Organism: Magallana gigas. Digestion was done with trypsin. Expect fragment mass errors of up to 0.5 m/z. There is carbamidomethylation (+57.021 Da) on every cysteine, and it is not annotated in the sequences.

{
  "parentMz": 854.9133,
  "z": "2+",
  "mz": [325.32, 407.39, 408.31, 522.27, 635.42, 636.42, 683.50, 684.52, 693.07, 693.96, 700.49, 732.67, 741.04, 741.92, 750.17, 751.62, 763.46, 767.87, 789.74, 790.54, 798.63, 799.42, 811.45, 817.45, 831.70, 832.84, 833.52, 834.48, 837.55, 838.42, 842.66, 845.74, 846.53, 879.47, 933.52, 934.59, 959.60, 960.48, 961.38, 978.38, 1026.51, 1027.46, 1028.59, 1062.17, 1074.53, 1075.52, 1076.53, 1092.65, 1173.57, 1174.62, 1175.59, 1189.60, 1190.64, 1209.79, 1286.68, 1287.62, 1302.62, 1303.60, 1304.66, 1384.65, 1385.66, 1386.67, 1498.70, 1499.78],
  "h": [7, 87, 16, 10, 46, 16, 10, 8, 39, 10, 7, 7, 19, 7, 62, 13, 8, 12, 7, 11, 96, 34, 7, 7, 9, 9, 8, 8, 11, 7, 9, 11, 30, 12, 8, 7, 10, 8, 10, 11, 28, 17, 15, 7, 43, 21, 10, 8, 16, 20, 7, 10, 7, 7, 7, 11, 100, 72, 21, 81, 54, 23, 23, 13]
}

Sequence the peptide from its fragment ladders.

Precursor neutral mass is 1707.812 Da (m/z 854.9133, charge state 2+).

The y series is read from the C-terminus and starts from water plus a proton (19.018):
y? 407.39: +388.37 = a gap, left open
y? 522.27: +114.88 = D
y? 635.42: +113.15 = L/I
y? 879.47: +244.05 = a gap (could be D + E, or F + P, or L/I + M, or M(+15.99) + P, in either order)
y? 1026.51: +147.04 = F
y? 1173.57: +147.06 = F
y? 1287.62: +114.05 = N
y? 1384.65: +97.03 = P
y? 1498.70: +114.05 = N
Remainder from the last y ion to MH+: 210.12 = a gap (could be L/I + P, in either order)

b series read N-terminus first; origin at a proton (1.007):
b? 325.32: +324.31 = a gap, left open
b? 683.50: +358.18 = a gap, left open
b? 959.60: +276.10 = a gap (could be E + F, or E + M(+15.99), or L/I + Y, in either order)
b? 1074.53: +114.93 = D
b? 1302.62: +228.09 = a gap (could be D + L/I, or E + V, or M + P, or N + N, in either order)
What remains between the final b ion and the whole peptide (MH+, less water)? 388.19 = a gap, left open

b 959.60 plus y 879.47 differs from the neutral mass plus two protons by 129.24 = E

Reading, N- to C-terminus: {210.12}NPNFFEDLD{388.37} (unresolved stretches are given as masses). Each L may be isoleucine.

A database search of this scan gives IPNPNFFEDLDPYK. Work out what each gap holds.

210.12 = IP (calculated 210.137)
388.37 = PYK (calculated 388.211)
The whole peptide comes to 1707.814 Da, against 1707.812 measured.

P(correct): 0.99
Assignments:
  407.39 y3
  522.27 y4
  635.42 y5
  879.47 y7
  1026.51 y8
  1173.57 y9
  1287.62 y10
  1384.65 y11
  693.07 y11²⁺
  1498.70 y12
  750.17 y12²⁺
  798.63 y13²⁺
  325.32 b3
  683.50 b6
  959.60 b8
  1074.53 b9
  1302.62 b11
  741.04 y12-H2O²⁺
  845.74 prec-H2O²⁺
  408.31 y3 isotope
  636.42 y5 isotope
  960.48 b8 isotope
  1027.46 y8 isotope
  1075.52 b9 isotope
  1303.60 b11 isotope
  1385.66 y11 isotope
  1499.78 y12 isotope